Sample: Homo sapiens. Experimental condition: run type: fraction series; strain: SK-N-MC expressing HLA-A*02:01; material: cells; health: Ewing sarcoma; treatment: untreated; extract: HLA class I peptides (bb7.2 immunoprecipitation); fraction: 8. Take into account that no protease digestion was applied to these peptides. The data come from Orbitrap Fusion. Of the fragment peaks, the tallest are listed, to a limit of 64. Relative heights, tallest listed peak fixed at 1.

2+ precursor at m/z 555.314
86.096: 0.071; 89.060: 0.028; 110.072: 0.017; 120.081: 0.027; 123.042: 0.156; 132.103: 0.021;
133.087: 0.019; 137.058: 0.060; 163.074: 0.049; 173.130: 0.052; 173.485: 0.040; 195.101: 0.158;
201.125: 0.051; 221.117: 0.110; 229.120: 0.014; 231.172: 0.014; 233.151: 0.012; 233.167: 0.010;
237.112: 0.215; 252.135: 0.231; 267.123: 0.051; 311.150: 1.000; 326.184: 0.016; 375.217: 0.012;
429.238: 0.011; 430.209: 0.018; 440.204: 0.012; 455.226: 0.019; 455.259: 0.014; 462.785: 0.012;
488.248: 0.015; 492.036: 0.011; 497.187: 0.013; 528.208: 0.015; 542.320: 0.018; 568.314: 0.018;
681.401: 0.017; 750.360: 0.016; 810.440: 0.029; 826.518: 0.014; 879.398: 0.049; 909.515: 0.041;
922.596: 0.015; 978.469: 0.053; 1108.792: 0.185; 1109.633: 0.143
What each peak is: Imm-L/I (86.10); Imm-H (110.07); y1 (132.10); a2 (173.13); b2 (201.13); y3 (326.18); b4 (429.24); y4 (455.23); y8^2+ (455.26); b5 (542.32); y5 (568.31); y6 (681.40); y7 (810.44); y8 (909.52); prec (1109.63)
Peptide: SLVEIIEHGL
Conf.: high
Next best: none in contention
PTMs: none
Molecular formula: C50H84N12O16
Calculated monoisotopic mass: 1108.6128 Da
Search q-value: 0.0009
Residues the ladder does not order: S1-L2, H8-G9